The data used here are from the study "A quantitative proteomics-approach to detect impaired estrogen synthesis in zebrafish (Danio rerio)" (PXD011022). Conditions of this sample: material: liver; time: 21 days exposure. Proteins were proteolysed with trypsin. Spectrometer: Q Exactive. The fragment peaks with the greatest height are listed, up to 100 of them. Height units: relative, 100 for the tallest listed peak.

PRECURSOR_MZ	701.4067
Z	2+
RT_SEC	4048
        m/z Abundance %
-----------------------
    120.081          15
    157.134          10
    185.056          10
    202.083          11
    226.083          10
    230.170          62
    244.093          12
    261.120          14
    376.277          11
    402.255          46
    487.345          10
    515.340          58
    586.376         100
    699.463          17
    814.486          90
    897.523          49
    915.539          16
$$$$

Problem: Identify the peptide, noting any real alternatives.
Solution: [+229.1629]-TAIAIDTIINQ, 0.99

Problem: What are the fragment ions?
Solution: 586.376 b4; 814.486 b6; 230.170 intact tag; 515.340 b3; 897.523 b7-H2O; 402.255 b2; 699.463 b5; 915.539 b7; 261.120 y2; 244.093 y2-NH3; 487.345 a3

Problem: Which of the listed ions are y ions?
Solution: y2.

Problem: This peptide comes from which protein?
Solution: ATP synthase subunit alpha (atp5fa1, Q08BA1), residues 218 to 228.

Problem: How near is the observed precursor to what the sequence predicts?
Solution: The calculated m/z is 701.4112, so the error is -6.4 ppm.

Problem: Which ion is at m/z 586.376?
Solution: The ion at m/z 586.376 is b4, corresponding to the first 4 residues (TAIA), charge 1+.